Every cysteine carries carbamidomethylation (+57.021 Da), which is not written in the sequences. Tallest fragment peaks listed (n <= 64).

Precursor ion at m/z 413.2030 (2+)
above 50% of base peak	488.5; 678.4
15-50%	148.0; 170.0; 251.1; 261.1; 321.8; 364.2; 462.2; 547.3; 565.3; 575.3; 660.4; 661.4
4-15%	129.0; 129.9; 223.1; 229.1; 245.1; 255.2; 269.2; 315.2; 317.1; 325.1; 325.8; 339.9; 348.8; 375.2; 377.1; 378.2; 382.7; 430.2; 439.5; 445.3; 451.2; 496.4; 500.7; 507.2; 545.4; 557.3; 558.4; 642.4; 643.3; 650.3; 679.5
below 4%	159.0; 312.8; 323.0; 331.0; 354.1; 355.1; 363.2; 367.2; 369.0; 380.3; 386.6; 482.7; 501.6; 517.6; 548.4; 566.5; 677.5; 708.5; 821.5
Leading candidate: SYISNIE (99%)
Calculated monoisotopic mass: 824.3916 Da
Precursor mass error: -0.2 ppm
Share of listed intensity explained: 47%
Bond coverage: 5 of 6
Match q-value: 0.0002
From protein: Ribosome-associated molecular chaperone sks2 (sks2, Q10284)
Residues: 547-553
Precursor neutral mass: 824.391 Da
Matched peaks:
148.0,y1
223.1,a2
251.1,b2
261.1,y2
364.2,b3
375.2,y3
451.2,b4
462.2,y4
547.3,b5-H2O
548.4,b5-H2O iso1
557.3,y5-H2O
558.4,y5-NH3
565.3,b5
566.5,b5 iso1
575.3,y5
650.3,a6
660.4,b6-H2O
678.4,b6
679.5,b6 iso1

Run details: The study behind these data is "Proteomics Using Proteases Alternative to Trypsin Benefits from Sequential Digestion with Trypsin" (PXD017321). The sample was taken from Schizosaccharomyces pombe OY26. Sample conditions: strain: oy26; material: whole cell lysate; extract: in-gel digest with GluC. Proteins were proteolysed with Glu-C. Fragmentation by CID; spectra measured on LTQ Orbitrap Elite. The fragment scans are low resolution (about ±0.5 m/z).